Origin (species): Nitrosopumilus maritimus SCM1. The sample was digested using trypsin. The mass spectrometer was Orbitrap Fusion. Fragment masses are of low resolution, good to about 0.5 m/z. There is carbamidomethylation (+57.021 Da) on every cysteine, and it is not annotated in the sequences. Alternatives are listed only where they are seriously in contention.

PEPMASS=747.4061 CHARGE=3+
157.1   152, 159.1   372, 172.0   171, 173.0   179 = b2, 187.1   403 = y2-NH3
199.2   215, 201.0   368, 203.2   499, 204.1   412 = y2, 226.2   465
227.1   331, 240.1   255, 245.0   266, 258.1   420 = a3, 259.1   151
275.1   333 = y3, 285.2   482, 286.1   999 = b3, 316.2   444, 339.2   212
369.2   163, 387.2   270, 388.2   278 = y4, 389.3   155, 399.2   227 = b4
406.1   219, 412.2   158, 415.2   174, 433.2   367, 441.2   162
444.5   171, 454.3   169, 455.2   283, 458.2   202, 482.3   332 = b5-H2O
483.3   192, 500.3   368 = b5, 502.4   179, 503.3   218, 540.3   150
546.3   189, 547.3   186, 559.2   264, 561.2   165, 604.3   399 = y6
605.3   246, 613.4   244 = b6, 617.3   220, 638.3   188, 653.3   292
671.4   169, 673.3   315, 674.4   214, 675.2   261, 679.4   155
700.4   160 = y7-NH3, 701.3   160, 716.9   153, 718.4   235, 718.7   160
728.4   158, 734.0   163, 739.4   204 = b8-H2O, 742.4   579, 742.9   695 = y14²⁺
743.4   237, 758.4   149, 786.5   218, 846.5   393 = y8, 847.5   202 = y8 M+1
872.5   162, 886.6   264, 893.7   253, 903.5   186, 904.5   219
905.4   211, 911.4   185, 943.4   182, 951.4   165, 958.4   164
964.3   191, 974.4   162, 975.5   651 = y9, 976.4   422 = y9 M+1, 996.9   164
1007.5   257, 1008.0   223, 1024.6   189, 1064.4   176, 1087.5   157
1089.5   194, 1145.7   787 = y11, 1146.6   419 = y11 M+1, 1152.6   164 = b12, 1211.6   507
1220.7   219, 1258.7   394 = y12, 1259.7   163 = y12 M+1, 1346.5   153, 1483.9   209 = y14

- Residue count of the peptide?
  A total of 22 residues.

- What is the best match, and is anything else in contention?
  GDIITLGSPQLGLEEISELAGK
Est. probability: 99%
Runners-up: none found

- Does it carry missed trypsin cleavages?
  No.